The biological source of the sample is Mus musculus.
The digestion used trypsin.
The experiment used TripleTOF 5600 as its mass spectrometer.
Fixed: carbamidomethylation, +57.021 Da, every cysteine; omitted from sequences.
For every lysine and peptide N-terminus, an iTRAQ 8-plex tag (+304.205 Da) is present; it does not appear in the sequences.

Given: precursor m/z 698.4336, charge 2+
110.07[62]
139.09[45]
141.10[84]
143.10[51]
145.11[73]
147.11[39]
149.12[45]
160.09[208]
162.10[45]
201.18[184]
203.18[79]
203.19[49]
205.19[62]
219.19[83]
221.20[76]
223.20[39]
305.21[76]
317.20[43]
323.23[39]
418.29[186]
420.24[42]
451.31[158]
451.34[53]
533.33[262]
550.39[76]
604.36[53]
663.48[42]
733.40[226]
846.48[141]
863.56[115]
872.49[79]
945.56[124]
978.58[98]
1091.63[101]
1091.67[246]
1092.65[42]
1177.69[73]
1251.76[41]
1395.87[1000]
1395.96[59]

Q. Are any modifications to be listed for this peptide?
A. No, none.

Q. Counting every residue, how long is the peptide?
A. 7 amino acid residues.

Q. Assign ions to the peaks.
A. 451.31 [y1], 550.39 [y2], 663.48 [y3], 863.56 [y5], 978.58 [y6], 418.29 [b1], 533.33 [b2], 604.36 [b3], 733.40 [b4], 846.48 [b5], 945.56 [b6], 1395.87 [parent], 305.21 [intact tag]

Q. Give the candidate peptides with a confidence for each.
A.
#1 LDAELVK	secure

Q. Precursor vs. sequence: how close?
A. Calculated m/z: 698.4370; error: -4.9 ppm.

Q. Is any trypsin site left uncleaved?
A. None present.

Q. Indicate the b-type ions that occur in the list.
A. b1, b2, b3, b4, b5 and b6.